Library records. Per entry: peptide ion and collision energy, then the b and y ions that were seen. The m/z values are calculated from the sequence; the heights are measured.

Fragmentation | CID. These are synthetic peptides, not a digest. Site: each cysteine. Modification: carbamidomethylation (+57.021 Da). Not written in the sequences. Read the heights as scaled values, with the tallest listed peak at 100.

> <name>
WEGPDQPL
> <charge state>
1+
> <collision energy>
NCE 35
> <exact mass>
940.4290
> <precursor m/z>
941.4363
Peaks
m/z 316.129; I 2.0; id b2
m/z 357.213; I 5.0; id y3
m/z 569.293; I 13.0; id y5
m/z 585.230; I 12.0; id b5
m/z 626.314; I 100.0; id y6
m/z 713.289; I 84.0; id b6
m/z 755.357; I 3.0; id y7
m/z 810.342; I 6.0; id b7

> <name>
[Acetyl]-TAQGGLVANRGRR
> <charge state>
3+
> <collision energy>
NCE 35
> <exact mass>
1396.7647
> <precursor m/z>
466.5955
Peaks
m/z 175.119; I 2.0; id y1
m/z 329.696; I 2.0; id y5(2+)
m/z 365.215; I 4.0; id y6(2+)
m/z 400.183; I 2.0; id b4
m/z 414.749; I 6.0; id y7(2+)
m/z 457.204; I 1.0; id b5
m/z 499.802; I 17.0; id y9(2+)
m/z 528.313; I 100.0; id y10(2+)
m/z 592.342; I 18.0; id y11(2+)
m/z 612.334; I 2.0; id b12(2+)
m/z 627.861; I 13.0; id y12(2+)

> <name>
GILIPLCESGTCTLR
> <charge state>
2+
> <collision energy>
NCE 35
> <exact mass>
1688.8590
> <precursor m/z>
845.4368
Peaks
m/z 284.197; I 14.0; id b3
m/z 397.281; I 12.0; id b4
m/z 549.281; I 2.0; id y4
m/z 607.418; I 2.0; id b6
m/z 647.300; I 49.0; id y11(2+)
m/z 650.329; I 1.0; id y5
m/z 703.842; I 17.0; id y12(2+)
m/z 707.350; I 4.0; id y6
m/z 760.384; I 4.0; id y13(2+)
m/z 767.448; I 2.0; id b7
m/z 794.383; I 4.0; id y7
m/z 896.491; I 2.0; id b8
m/z 923.425; I 3.0; id y8
m/z 983.523; I 2.0; id b9
m/z 1083.456; I 6.0; id y9
m/z 1141.592; I 2.0; id b11
m/z 1196.540; I 1.0; id y10
m/z 1293.593; I 100.0; id y11
m/z 1406.677; I 3.0; id y12
m/z 1515.755; I 1.0; id b14